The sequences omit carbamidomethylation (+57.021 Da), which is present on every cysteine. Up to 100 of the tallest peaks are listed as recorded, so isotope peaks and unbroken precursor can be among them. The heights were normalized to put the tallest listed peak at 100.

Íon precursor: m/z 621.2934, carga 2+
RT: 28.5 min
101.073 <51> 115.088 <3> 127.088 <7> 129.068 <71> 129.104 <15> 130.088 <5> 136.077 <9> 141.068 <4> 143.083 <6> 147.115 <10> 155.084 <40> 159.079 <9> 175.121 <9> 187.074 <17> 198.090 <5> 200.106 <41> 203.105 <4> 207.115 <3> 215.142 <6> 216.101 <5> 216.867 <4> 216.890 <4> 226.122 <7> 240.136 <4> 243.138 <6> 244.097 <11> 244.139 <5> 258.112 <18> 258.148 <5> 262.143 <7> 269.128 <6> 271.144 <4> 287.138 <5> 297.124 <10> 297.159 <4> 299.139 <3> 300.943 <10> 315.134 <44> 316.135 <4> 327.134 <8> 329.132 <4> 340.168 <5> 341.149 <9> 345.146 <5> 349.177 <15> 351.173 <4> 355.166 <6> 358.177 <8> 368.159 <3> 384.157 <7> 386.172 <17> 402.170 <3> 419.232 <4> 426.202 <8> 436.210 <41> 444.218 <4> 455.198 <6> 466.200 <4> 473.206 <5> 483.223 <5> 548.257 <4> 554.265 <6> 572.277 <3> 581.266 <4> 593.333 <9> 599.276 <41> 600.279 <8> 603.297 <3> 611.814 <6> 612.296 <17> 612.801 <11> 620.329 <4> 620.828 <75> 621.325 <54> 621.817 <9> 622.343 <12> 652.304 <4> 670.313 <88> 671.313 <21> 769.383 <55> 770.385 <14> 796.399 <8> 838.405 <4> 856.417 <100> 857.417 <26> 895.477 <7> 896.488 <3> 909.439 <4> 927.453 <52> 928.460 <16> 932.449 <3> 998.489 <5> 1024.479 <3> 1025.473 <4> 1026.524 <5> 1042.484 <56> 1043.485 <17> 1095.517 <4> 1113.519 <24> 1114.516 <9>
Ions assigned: y1 +K (147.115); y2 +D (262.143); y3 +S (349.177); y4 +S (436.210); y5 +Y (599.276); y6 +A (670.313); y7 +V (769.383); y8 +S (856.417); y9 +A (927.453); y10 +D (1042.484); y11 +A (1113.519); b2 +GA (129.068); b3 +A (200.106); b4 +D (315.134); b5 +A (386.172); b6 +S (473.206); b7 +V (572.277); y1-H2O (129.104); y1-NH3 (130.088); y5-H2O (581.266); y6-H2O (652.304); y8-H2O (838.405); y9-H2O (909.439); y10-H2O (1024.479); y11-H2O (1095.517); y11-H2O++ (548.257); b4-H2O (297.124); b5-H2O (368.159); b6-H2O (455.198); b7-H2O (554.265); a2 (101.073); a4 (287.138); a5 (358.177); AA-CO internal (115.088); AS-H2O internal (141.068); AA internal (143.083); AS internal (159.079); AD internal (187.074); ASV-H2O internal (240.136); AAD internal (258.112); ASV internal (258.148); ADAS internal (345.146); Y immonium (136.077); b4 isotope (316.135); y5 isotope (600.279); y6 isotope (671.313); y7 isotope (770.385); y8 isotope (857.417); y9 isotope (928.460); y10 isotope (1043.485); y11 isotope (1114.516)
Best hit: GAADASVAYSSDK, probability 99%
Chemical formula: C51H80N14O22; Calculated monoisotopic mass: 1240.5572 Da; Error: +12.1 ppm; Explained intensity: 69%; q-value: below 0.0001; Protein: Glucose-6-phosphate isomerase (pgi, A0A2R8A240); Protein's organism: Carnobacterium divergens; Neutral mass: 1240.572 Da; Order not fixed by the main ion series: G1-A2

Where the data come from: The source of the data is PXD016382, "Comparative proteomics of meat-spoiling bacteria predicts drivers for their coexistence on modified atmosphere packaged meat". Sample conditions: material: bacterial cells; medium: meat simulation medium; time: exponential growth phase. Digestion of the proteins employed trypsin. The mass spectrometer used was Q Exactive HF-X, with HCD as the fragmentation method.